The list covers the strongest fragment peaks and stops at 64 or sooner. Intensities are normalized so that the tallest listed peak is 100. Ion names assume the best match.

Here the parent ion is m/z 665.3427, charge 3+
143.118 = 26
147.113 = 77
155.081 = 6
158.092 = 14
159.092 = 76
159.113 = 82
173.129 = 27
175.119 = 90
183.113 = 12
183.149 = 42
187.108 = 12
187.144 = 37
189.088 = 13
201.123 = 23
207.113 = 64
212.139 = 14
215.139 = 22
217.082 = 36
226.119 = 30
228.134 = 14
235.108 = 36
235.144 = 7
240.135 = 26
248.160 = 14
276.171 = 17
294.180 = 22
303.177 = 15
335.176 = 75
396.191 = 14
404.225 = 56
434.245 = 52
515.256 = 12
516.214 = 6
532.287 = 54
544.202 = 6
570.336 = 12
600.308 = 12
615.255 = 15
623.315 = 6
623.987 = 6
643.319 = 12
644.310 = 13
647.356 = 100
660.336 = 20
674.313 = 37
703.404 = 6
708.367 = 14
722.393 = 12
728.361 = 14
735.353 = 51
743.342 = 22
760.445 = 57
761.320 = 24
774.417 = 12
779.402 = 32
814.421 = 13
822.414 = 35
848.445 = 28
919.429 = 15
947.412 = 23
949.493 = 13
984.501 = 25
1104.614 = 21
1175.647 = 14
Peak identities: 147.113 y1; 228.134 internal LGG; 276.171 b2; 335.176 y3; 434.245 y4; 647.356 y7; 760.445 y8; 1104.614 y12; 1175.647 y13
Sequence: FKDSFGHAGSSILGGVVGMK
Match confidence: 90%
Mods: none | Chemical formula: C89H140N24O26S | Precursor error: -1.4 ppm | Matched intensity: 24% | Cleavages seen: 8 of 19 | Precursor neutral mass: 1993.006 Da | Order taken from the database: F1-K2, D3-H7, G9-I12, G14-V16, G18-M19
Likely co-fragmented peptide: SRTEAESWYQTKYEELQQTAGR, charge 4, m/z 666.07; its peaks: 175.119 y1; 303.177 y3; 404.225 y4; 532.287 y5; 674.313 b6

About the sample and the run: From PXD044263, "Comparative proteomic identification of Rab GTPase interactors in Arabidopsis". Sample species: Arabidopsis thaliana. The sample: strain: Col-0; material: roots; treatment: naphthyl acetic acid; dose: 5 µM; time: 3 days after treatment (17 days growth); medium: 0.3x Murashige and Skoog, 1% sucrose, liquid; extract: anti-GFP co-immunoprecipitation of crosslinked microsomes. Protease: trypsin. The instrument was Q Exactive.